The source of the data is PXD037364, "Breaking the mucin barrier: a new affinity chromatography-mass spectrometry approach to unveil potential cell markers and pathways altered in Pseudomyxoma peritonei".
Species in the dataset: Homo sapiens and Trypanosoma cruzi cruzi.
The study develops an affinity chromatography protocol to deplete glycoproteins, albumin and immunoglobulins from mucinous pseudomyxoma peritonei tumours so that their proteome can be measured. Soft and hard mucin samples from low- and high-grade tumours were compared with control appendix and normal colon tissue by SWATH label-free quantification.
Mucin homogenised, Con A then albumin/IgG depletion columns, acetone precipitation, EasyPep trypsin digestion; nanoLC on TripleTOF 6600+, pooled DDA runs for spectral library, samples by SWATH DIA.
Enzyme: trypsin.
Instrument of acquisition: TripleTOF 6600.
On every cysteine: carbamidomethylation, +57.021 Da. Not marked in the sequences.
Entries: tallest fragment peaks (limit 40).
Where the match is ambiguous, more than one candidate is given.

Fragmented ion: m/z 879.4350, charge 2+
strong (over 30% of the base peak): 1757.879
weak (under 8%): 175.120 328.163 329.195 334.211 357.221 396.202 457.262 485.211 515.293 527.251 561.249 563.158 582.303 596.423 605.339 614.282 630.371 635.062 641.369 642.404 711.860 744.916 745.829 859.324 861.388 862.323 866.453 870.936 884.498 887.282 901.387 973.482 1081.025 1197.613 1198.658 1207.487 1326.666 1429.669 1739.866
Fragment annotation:
1197.613 y11
641.369 y6
1326.666 y12
561.249 b5
870.936 prec-17^2+
884.498 y8
329.195 y3
1429.669 b13
175.120 y1
Hits:
1. KSTDEPSEKDALQPGR, probability 0.90
Mods: none | Chemical formula: C72H120N22O29 | Precursor error: -2.1 ppm | Intensity explained: 17% | Cleavages seen: 6 of 15 | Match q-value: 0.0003 | Source protein: Fructose-1,6-bisphosphatase 1 (FBP1, P09467) | Position in protein: 143-158 | Precursor neutral mass: 1756.855 Da | Order not shown by the fragments: K1-D4, P6-E8, K9-D10, A11-Q13, P14-G15